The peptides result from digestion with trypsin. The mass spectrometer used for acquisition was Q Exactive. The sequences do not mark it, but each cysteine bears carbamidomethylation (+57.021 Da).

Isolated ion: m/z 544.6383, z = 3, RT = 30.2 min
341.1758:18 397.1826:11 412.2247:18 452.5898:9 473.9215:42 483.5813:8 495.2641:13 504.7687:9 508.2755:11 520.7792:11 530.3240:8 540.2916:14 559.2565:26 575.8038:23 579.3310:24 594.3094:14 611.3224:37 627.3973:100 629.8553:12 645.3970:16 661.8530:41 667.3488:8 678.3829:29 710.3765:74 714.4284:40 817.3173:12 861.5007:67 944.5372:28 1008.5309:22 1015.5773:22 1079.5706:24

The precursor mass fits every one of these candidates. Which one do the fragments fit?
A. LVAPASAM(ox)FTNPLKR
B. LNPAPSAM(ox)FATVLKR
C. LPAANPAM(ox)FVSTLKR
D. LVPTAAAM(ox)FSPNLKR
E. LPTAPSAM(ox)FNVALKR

D; LVPTAAAM(ox)FSPNLKR.

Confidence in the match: confident
Annotated peaks: 627.40 is y5, 714.43 is y6, 861.50 is y7, 1008.53 is y8, 504.77 is y8(2+), 1079.57 is y9, 540.29 is y9(2+), 575.80 is y10(2+), 611.32 is y11(2+), 661.85 is y12(2+), 710.38 is y13(2+), 473.92 is y13(3+), 944.54 is y8-64, 1015.58 is y9-64, 579.33 is y11-64(2+), 629.86 is y12-64(2+), 559.26 is internal-PTAAAM(ox)